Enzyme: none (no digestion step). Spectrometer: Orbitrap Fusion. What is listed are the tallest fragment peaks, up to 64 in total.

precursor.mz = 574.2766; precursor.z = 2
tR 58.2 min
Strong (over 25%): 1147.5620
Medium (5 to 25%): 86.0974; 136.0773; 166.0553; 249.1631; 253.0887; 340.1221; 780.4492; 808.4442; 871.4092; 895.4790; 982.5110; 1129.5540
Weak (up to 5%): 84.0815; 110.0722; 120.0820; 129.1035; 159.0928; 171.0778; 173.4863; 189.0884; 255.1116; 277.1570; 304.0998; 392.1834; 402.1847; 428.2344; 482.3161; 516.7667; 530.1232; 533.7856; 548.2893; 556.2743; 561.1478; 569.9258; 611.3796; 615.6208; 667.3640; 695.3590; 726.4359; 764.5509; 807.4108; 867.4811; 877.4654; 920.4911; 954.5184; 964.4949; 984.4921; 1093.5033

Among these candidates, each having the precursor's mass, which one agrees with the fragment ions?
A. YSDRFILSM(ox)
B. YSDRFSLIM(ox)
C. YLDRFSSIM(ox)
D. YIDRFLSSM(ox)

Chosen: D (YIDRFLSSM(ox)).

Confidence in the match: confident
Annotation: 86.0974: immonium L/I, 120.0820: immonium F, 136.0773: immonium Y, 166.0553: y1, 189.0884: y2-CH4SO, 249.1631: a2, 253.0887: y2, 277.1570: b2, 340.1221: y3, 392.1834: b3, 548.2893: b4, 667.3640: a5, 695.3590: b5, 780.4492: a6, 807.4108: y7-CH4SO, 808.4442: b6, 867.4811: a7, 871.4092: y7, 877.4654: b7-H2O, 895.4790: b7, 920.4911: y8-CH4SO, 954.5184: a8, 964.4949: b8-H2O, 982.5110: b8, 984.4921: y8, 1147.5620: p